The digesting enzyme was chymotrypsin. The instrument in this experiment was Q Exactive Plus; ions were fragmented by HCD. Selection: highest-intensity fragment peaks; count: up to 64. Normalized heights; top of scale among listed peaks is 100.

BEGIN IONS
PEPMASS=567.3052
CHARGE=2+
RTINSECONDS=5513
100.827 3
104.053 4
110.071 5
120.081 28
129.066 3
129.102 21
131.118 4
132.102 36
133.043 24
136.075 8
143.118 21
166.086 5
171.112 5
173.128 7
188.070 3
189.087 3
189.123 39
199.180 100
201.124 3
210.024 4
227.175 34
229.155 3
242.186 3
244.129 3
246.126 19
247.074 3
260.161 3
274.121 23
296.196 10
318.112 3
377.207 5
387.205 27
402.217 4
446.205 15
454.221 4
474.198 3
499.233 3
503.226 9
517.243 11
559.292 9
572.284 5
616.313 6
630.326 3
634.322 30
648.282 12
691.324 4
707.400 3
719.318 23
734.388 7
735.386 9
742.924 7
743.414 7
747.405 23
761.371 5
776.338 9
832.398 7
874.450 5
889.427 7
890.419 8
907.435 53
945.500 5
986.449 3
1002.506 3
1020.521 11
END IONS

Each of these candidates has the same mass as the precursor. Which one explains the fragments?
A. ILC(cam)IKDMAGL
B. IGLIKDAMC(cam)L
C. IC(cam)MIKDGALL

ILC(cam)IKDMAGL, choice A. b and y ion matches: 13 for A, 4 for B and 6 for C.

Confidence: 0.99
Identified fragments: 132.102 y(1); 189.123 y(2); 260.161 y(3); 634.322 y(6); 747.405 y(7); 907.435 y(8); 454.221 y(8)(2+); 1020.521 y(9); 227.175 b(2); 387.205 b(3); 743.414 b(6); 874.450 b(7); 1002.506 b(9); 171.112 y(2)-H2O; 616.313 y(6)-H2O; 889.427 y(8)-H2O; 199.180 a(2); 129.066 AG internal; 242.186 IK internal; 244.129 KD internal; 246.126 LC(cam)-CO internal; 247.074 DM internal; 274.121 LC(cam) internal; 318.112 DMA internal; 402.217 C(cam)IK internal; 446.205 KDMA internal; 517.243 C(cam)IKD internal; 104.053 immonium M; 133.043 immonium C(cam)